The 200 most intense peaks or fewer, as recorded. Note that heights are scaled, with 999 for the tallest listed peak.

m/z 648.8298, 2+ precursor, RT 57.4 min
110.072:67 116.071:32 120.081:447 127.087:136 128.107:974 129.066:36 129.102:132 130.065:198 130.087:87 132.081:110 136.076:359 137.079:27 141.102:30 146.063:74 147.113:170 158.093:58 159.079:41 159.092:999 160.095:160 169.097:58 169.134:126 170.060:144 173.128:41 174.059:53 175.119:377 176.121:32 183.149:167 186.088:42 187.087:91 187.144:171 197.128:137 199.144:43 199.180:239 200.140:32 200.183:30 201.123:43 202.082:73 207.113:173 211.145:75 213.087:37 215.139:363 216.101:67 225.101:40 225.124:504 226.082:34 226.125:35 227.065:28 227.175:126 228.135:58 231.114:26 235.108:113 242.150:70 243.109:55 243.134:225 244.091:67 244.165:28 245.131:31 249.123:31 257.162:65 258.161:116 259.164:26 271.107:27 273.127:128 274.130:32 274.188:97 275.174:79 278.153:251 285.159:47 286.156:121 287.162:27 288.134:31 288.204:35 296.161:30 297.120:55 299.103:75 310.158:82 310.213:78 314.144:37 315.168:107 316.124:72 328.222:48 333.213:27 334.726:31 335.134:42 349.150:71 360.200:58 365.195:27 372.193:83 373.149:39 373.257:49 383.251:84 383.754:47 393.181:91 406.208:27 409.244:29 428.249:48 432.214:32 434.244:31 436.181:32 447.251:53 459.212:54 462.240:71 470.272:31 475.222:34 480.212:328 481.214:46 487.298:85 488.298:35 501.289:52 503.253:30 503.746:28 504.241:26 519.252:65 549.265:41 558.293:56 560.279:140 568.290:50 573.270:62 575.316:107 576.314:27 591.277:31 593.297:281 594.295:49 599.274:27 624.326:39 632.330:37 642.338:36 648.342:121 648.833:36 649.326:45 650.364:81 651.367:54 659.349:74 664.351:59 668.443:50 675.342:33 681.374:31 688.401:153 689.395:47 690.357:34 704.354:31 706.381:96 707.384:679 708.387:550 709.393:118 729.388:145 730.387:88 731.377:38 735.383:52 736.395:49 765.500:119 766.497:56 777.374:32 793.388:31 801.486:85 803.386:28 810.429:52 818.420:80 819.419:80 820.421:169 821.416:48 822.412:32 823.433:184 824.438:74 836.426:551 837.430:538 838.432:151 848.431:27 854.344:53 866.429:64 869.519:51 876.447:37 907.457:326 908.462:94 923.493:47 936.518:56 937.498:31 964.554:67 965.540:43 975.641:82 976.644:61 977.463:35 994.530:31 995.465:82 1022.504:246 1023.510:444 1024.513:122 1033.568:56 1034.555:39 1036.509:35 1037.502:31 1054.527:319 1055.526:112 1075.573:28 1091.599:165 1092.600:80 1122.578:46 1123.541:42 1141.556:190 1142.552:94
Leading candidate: [Acetyl]-ISFSNIISDMK
Certainty: very likely, 85%
Modified residues: acetylation on the N-terminus; Precursor error: +1.5 ppm; Matched intensity: 29%; Protein match: Small ribosomal subunit protein mS31 (MRPS31, Q92665); Protein's organism: Homo sapiens; Observed mass: 1295.645 Da; Order taken from the database: none
Annotation: a1+ (128.107) | b2-H2O+ (225.124) | F immonium (120.081) | a2+ (215.139) | y4+ (480.212) | y8+ (907.457) | y9+ (1054.527) | y5+ (593.297) | y2+ (278.153) | b2+ (243.134) | y10+ (1141.556) | y1+ (147.113) | y7+ (820.421) | y1-H2O+ (129.102) | y9+ M+1 (1055.526) | int SNI (315.168) | y6+ (706.381) | y8+ M+1 (908.462) | y10+ M+1 (1142.552) | y3+ (393.181) | y1-NH3+ (130.087) | b3-H2O+ (372.193) | int FSN (349.150) | y9-NH3++ (519.252) | b5-H2O+ (573.270) | y5+ M+1 (594.295) | int SNII (428.249) | y4+ M+1 (481.214) | y10-H2O+ (1123.541) | parent++ (648.833) | y9-H2O+ (1036.509) | b2-H2O+ M+1 (226.125) | int SFSN (436.181) | b5+ (591.277)

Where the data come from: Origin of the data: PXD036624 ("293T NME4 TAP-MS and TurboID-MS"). Source species: Homo sapiens. Sample conditions: strain: HEK293T; material: cells; treatment: bait: NME4. The protein sample was treated with trypsin for digestion. Spectra were recorded on Q Exactive HF using HCD fragmentation.